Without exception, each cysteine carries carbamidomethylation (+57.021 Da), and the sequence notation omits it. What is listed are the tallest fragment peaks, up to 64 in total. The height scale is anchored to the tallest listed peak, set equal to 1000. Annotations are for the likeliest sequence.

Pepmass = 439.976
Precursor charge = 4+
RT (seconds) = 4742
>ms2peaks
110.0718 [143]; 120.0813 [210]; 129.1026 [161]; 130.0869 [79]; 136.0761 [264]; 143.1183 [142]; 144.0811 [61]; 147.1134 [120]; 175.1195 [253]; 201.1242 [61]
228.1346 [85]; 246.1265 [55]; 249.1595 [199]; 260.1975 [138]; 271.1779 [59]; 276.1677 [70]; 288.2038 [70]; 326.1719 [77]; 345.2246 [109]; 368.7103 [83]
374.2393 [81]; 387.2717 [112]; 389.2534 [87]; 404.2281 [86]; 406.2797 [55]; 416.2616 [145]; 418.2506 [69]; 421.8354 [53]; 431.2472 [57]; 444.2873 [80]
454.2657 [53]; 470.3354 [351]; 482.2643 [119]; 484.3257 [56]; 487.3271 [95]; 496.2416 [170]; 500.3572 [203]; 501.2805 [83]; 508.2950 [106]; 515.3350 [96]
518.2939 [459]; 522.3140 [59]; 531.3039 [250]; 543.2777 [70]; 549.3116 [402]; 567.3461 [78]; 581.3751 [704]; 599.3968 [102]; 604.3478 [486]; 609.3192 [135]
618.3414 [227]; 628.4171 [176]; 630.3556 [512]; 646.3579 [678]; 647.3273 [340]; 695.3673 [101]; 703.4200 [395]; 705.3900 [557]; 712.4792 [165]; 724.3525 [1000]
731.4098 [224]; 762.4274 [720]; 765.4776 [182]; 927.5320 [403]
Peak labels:
ion	m/z
imm Y	136.0761
y1	175.1195
y4	500.3572
y6	765.4776
y5	628.4171
imm H	110.0718
y3	387.2717
y2	288.2038
y2-NH3	271.1779
Leading candidate: TDTTHCLYHQLVLR
Estimated probability: 90%
Theoretical neutral mass: 1755.8726 Da
Intensity explained: 11%
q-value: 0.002
Neutral mass: 1755.875 Da

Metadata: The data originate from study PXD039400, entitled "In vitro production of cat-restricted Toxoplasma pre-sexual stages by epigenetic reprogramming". Species listed for the study: Homo sapiens and Toxoplasma gondii RH. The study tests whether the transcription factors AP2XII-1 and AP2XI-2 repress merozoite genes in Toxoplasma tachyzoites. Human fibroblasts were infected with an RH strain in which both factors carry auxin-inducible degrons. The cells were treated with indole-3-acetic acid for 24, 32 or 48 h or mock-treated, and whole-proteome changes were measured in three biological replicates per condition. Conditions of this sample: strain: RH AP2XII-1 mAID / AP2XI-2 mAID; material: infected human foreskin fibroblast cells; genotype: AP2XII-1 and AP2XI-2 conditional double knockdown (auxin-inducible degron); treatment: indole-3-acetic acid (AP2 depletion); time: 48 h; medium: DMEM with 10% fetal bovine serum. Proteins were digested with trypsin. Instrument of acquisition: Q Exactive HF.